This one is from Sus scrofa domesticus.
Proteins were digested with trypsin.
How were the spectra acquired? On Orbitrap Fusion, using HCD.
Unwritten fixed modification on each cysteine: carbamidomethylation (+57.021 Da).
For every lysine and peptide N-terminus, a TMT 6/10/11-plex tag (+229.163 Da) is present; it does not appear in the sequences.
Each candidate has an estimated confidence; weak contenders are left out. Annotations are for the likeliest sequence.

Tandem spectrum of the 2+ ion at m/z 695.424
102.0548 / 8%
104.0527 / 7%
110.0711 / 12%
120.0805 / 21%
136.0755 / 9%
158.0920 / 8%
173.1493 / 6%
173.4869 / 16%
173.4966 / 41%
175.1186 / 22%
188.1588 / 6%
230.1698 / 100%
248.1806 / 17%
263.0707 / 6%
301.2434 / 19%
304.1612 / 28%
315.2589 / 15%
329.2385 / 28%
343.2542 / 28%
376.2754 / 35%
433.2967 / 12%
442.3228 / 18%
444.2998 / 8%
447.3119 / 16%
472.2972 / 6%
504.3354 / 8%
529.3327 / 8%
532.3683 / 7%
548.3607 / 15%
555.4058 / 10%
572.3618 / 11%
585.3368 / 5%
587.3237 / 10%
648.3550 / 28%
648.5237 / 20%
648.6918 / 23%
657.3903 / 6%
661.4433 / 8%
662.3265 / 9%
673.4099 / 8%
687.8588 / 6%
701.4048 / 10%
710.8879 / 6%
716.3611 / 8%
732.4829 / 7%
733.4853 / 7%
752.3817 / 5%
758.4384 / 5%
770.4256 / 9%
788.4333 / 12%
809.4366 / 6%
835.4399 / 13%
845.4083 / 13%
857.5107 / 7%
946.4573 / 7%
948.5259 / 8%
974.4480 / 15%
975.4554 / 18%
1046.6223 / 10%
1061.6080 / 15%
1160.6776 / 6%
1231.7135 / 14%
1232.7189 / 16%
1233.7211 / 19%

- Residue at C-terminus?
  R, that is, arginine.

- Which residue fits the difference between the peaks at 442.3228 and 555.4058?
  Observed 113.0830, residue mass 113.0841, matched to leucine or isoleucine (L/I).

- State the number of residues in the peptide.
  It has 10 residues.

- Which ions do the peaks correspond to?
  - 175.1186: y1
- 587.3237: y5
- 835.4399: y7
- 948.5259: y8
- 1061.6080: y9
- 329.2385: b1
- 442.3228: b2
- 555.4058: b3
- 158.0920: y1-17
- 301.2434: a1
- 120.0805: imm. F
- 230.1698: intact tag

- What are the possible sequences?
  VLITFNQGLR, probability 0.98
Probable co-eluting peptide: LEDEEEMNAELTAK/3 at m/z 694.02, with y1 376.2754, y2 447.3119, b2 472.2972, y3 548.3607, y4 661.4433, b4 716.3611, b5 845.4083, b6 974.4480